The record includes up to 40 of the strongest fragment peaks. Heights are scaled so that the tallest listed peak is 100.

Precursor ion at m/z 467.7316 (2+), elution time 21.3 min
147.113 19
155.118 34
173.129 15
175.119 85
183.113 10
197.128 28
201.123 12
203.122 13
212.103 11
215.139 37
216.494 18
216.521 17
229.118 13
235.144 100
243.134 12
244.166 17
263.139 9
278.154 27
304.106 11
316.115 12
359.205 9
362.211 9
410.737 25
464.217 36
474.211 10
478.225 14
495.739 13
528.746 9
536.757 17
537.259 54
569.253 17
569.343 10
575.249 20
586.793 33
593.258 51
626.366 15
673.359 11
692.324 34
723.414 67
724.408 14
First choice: ELVEGEMK [0.99]
Modified residues: none
Calculated monoisotopic mass: 933.4477 Da
Explained intensity: 26%
Backbone bonds with an ion: 5 of 7
Protein's organism: Bos taurus
Observed mass: 933.449 Da
Peak assignments:
ion	m/z
y1	147.113
a2	215.139
b2	243.134
y2	278.154
int(EGE)	316.115
y4	464.217
y5-H2O	575.249
y5	593.258
y6	692.324

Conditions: Origin (species): Bos taurus. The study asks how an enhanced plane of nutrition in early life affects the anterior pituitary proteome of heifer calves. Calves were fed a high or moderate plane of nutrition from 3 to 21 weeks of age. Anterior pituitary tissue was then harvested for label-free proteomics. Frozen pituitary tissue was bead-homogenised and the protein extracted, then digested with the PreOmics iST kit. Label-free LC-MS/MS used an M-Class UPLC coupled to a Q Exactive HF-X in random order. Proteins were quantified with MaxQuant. Conditions of this sample: material: anterior pituitary; time: 21 weeks of age. The digest was prepared with trypsin. Fragmentation by HCD.